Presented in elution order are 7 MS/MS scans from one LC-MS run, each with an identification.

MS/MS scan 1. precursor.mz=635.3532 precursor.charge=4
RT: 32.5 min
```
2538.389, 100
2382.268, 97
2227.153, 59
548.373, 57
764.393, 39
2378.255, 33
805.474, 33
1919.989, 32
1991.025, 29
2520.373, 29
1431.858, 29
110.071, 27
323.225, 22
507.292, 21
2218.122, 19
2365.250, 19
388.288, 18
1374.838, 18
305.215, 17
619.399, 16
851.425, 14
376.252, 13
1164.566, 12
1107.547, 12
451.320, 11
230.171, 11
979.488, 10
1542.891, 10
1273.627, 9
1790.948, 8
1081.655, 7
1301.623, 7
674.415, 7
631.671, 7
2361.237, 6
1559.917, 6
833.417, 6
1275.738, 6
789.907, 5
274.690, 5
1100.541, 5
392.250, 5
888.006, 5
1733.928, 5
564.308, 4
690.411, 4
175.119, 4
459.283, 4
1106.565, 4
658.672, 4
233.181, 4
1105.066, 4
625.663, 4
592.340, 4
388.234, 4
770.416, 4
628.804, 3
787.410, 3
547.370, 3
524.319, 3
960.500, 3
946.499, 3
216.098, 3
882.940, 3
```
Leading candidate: [TMTpro]-AMQESQQGHK[TMTpro]GEAPK[TMTpro]
P(correct): 0.99
Lower-ranked matches: -
Chemical formula: C90[13C]21H183N25[15N]6O33S | Neutral mass: 2537.384 Da | Residues the ladder does not order: Q3-E4
Annotated peaks: 2538.389 [parent+] | 548.373 [y2+] | 764.393 [b4+] | 805.474 [y5+] | 1919.989 [b12+] | 1991.025 [b13+] | 1431.858 [y8+] | 110.071 [Imm-H] | 507.292 [b2+] | 1374.838 [y7+] | 305.215 [whole tag] | 851.425 [b5+] | 376.252 [b1+] | 1164.566 [b8+] | 1107.547 [b7+] | 451.320 [y1+] | 979.488 [b6+] | 1542.891 [y9-NH3+] | 1273.627 [a9+] | 1790.948 [b11+] | 1301.623 [b9+] | 1559.917 [y9+] | 833.417 [b5-H2O+] | 274.690 [y2++] | 888.006 [y11++] | 1733.928 [b10+] | 690.411 [int(K[TMTpro]GEA)] | 592.340 [y11+++] | 960.500 [b12++] | 216.098 [int(SQ)]

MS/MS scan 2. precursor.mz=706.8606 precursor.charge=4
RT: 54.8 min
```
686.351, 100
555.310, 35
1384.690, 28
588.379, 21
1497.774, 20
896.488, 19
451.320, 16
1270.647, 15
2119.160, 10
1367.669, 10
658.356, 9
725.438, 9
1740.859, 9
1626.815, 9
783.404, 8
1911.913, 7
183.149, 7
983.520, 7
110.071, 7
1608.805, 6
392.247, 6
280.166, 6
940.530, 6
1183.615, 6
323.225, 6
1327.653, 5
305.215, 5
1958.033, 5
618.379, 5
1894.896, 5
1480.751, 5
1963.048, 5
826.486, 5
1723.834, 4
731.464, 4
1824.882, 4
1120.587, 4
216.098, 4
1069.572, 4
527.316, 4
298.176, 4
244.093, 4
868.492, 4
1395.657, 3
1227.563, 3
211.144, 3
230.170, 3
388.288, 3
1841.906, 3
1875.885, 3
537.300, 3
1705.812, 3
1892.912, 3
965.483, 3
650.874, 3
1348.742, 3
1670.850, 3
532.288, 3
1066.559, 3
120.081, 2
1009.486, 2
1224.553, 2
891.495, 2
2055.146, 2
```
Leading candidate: [TMTpro]-SYMPLSTNELNSNENTHHK[TMTpro]
P(correct): 0.99
Lower-ranked matches: -
Chemical formula: C108[13C]14H192N30[15N]4O40S | Species: Rattus norvegicus | Neutral mass: 2823.413 Da | Residues the ladder does not order: none
Annotated peaks: 686.351 [b3+] | 555.310 [b2+] | 1384.690 [y9+] | 588.379 [y2+] | 1497.774 [y10+] | 896.488 [b5+] | 451.320 [y1+] | 1270.647 [y8+] | 1367.669 [y9-NH3+] | 658.356 [a3+] | 725.438 [y3+] | 1740.859 [y12+] | 1626.815 [y11+] | 783.404 [b4+] | 1911.913 [y14-NH3+] | 183.149 [int(PL-CO)] | 983.520 [b6+] | 110.071 [Imm-H] | 1608.805 [y11-H2O+] | 392.247 [b1+] | 280.166 [int(PLS-H2O)] | 940.530 [y5+] | 1183.615 [y7+] | 1327.653 [b9+] | 305.215 [whole tag] | 1480.751 [y10-NH3+] | 826.486 [y4+] | 1723.834 [y12-NH3+] | 1824.882 [y13-NH3+] | 216.098 [int(TN)] | 1069.572 [y6+] | 527.316 [a2+] | 298.176 [int(PLS)] | 244.093 [int(NE)] | 868.492 [a5+] | 211.144 [int(PL)] | 1841.906 [y13+] | 537.300 [b2-H2O+] | 1066.559 [b7-H2O+]

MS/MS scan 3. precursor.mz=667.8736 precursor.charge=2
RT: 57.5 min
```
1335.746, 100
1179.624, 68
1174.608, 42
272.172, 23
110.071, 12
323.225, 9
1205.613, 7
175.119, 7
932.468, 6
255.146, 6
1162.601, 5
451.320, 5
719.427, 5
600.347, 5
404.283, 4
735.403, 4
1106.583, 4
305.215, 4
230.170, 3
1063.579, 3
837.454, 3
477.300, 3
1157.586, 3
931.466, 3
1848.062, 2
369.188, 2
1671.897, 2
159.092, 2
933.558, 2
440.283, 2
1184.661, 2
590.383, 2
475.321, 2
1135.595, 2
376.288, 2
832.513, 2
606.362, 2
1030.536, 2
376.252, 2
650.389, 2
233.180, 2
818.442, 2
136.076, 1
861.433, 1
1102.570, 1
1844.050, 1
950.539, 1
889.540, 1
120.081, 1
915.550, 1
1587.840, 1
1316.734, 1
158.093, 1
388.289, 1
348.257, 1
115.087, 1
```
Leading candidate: [TMTpro]-VAMETINPR
P(correct): 0.99
Lower-ranked matches: -
Chemical formula: C51[13C]7H100N14[15N]2O17S | Neutral mass: 1333.733 Da | Residues the ladder does not order: T5-N7
Annotated peaks: 272.172 [y2+] | 175.119 [y1+] | 255.146 [y2-NH3+] | 600.347 [y5+] | 404.283 [b1+] | 735.403 [b4+] | 305.215 [whole tag] | 1063.579 [b7+] | 931.466 [y8+] | 369.188 [y3-NH3+] | 475.321 [b2+] | 376.288 [a1+] | 606.362 [b3+] | 818.442 [b5-H2O+] | 158.093 [y1-NH3+]

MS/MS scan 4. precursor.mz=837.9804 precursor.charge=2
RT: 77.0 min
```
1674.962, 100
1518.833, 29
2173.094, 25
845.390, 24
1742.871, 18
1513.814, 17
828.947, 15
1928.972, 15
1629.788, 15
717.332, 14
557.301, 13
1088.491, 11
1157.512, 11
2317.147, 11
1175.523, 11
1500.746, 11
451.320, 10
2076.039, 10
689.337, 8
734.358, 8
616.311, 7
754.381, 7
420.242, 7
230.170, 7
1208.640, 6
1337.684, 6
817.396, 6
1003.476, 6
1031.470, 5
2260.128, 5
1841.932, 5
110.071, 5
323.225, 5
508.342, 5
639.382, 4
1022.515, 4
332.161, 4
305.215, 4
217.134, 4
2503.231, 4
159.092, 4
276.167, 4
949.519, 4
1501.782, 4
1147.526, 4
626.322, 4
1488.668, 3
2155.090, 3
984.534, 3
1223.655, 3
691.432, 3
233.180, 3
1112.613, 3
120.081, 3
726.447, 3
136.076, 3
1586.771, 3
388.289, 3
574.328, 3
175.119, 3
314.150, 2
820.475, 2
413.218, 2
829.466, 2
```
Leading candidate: [TMTpro]-SSLVEEFQK[TMTpro]
P(correct): 0.90
Lower-ranked matches: -
Chemical formula: C63[13C]14H125N13[15N]4O23 | Neutral mass: 1673.946 Da | Residues the ladder does not order: S1-V4, F7-Q8
Annotated peaks: 1674.962 [parent+] | 451.320 [y1+] | 305.215 [whole tag] | 949.519 [b6+] | 984.534 [y5+] | 691.432 [b4+] | 120.081 [Imm-F] | 726.447 [y3+] | 820.475 [b5+] | 829.466 [parent-NH3++]

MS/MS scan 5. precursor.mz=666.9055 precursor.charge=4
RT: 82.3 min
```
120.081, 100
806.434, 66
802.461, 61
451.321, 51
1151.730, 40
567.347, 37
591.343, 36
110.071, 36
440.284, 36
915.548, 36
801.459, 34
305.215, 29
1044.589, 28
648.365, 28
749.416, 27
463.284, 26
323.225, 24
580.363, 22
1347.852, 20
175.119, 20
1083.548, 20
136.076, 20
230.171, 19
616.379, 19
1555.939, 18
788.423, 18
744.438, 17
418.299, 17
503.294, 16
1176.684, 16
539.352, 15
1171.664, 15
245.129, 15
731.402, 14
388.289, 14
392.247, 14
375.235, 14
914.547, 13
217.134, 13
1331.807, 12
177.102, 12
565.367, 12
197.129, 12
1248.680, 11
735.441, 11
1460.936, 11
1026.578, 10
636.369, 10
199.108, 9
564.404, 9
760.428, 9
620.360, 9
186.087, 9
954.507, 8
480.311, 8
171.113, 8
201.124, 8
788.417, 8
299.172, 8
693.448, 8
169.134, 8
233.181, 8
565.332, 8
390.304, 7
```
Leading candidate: [TMTpro]-DTVVK[TMTpro]PVIVEPEGIEK[TMTpro]
P(correct): 0.90
Lower-ranked matches: -
Chemical formula: C103[13C]21H209N21[15N]6O35 | Neutral mass: 2663.593 Da | Residues the ladder does not order: D1-V3, V4-K5, P6-V7, V9-G13
Annotated peaks: 451.321 [y1+] | 1151.730 [b5+] | 305.215 [whole tag] | 580.363 [y2+] | 1347.852 [b7+] | 616.379 [b6-NH3++] | 392.247 [a1+] | 1460.936 [b8+] | 620.360 [b3+] | 693.448 [y3+]

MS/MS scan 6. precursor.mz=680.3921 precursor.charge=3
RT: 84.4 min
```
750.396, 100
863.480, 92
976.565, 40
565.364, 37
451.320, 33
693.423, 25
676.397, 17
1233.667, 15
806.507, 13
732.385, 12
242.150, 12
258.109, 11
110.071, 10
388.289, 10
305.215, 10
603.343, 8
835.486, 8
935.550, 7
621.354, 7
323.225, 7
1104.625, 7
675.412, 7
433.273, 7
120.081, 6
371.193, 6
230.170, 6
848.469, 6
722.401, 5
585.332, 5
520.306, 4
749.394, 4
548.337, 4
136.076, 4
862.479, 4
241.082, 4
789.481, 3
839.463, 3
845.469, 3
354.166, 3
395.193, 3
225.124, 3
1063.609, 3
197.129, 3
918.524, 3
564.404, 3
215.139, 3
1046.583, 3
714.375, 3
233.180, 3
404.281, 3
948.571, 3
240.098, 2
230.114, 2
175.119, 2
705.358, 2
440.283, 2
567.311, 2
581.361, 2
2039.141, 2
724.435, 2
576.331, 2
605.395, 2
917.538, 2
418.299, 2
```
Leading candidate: [TMTpro]-QSTEILQELQNK[TMTpro]
P(correct): 0.99
Lower-ranked matches: -
Chemical formula: C76[13C]14H153N19[15N]4O29 | Species: Rattus norvegicus | Neutral mass: 2038.154 Da | Residues the ladder does not order: none
Annotated peaks: 750.396 [b4+] | 863.480 [b5+] | 976.565 [b6+] | 565.364 [y2+] | 451.320 [y1+] | 693.423 [y3+] | 676.397 [y3-NH3+] | 1233.667 [b8+] | 806.507 [y4+] | 732.385 [b4-H2O+] | 242.150 [int(LQ)] | 258.109 [int(QE)] | 305.215 [whole tag] | 603.343 [b3-H2O+] | 835.486 [a5+] | 935.550 [y5+] | 621.354 [b3+] | 1104.625 [b7+] | 675.412 [y3-H2O+] | 433.273 [b1+] | 371.193 [int(LQE)] | 722.401 [a4+] | 520.306 [b2+] | 548.337 [y2-NH3+] | 789.481 [y4-NH3+] | 845.469 [b5-H2O+] | 1063.609 [y6+] | 918.524 [y5-NH3+] | 1046.583 [y6-NH3+] | 948.571 [a6+] | 240.098 [int(QE-H2O)] | 230.114 [int(QE-CO)] | 917.538 [y5-H2O+]

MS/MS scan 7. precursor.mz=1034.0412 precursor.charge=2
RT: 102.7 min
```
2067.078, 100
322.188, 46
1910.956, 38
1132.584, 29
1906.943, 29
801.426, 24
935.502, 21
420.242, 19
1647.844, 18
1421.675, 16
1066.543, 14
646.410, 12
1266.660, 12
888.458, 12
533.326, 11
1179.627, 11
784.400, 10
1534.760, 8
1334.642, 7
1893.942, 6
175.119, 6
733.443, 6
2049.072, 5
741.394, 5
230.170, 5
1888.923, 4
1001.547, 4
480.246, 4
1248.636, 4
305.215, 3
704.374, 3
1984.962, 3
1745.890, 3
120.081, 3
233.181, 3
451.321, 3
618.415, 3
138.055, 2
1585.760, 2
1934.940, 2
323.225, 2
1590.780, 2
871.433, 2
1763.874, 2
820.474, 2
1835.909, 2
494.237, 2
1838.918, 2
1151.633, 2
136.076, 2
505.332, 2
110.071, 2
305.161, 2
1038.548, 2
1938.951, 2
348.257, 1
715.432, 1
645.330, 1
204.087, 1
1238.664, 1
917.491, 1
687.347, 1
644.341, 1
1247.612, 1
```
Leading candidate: [TMTpro]-DLLSSDMISPPLGDFR
P(correct): 0.99
Lower-ranked matches: -
Chemical formula: C85[13C]7H148N20[15N]2O29S | Species: Rattus norvegicus | Neutral mass: 2066.068 Da | Residues the ladder does not order: P11-L12, G13-D14
Annotated peaks: 2067.078 [parent+] | 322.188 [y2+] | 1132.584 [y10+] | 801.426 [y7+] | 935.502 [b6+] | 420.242 [b1+] | 1647.844 [y15+] | 1421.675 [y13+] | 1066.543 [b7+] | 646.410 [b3+] | 1266.660 [b9+] | 888.458 [y8+] | 533.326 [b2+] | 1179.627 [b8+] | 784.400 [y7-NH3+] | 1534.760 [y14+] | 1334.642 [y12+] | 175.119 [y1+] | 733.443 [b4+] | 1001.547 [y9+] | 480.246 [int(PPLGD)] | 305.215 [whole tag] | 704.374 [y6+] | 1745.890 [b14+] | 120.081 [Imm-F] | 618.415 [a3+] | 871.433 [y8-NH3+] | 820.474 [b5+] | 494.237 [y4+] | 1151.633 [a8+] | 505.332 [a2+] | 305.161 [y2-NH3+] | 1038.548 [a7+] | 715.432 [b4-H2O+] | 1238.664 [a9+] | 917.491 [b6-H2O+] | 687.347 [y6-NH3+] | 1247.612 [y11+]

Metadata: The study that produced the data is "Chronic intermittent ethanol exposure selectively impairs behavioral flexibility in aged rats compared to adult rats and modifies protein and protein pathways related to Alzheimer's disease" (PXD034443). This sample is of Rattus norvegicus origin. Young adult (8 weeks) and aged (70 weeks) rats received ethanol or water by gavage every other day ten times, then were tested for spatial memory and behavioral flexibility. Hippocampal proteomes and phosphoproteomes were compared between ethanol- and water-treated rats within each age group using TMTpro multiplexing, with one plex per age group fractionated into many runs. Conditions of this sample: material: hippocampus; time: young adult (8 weeks old at start); tmt mix: ethanol gavage and water gavage rats; fraction: 2. The protein sample was treated with trypsin for digestion. Instrument for these spectra: Q Exactive HF.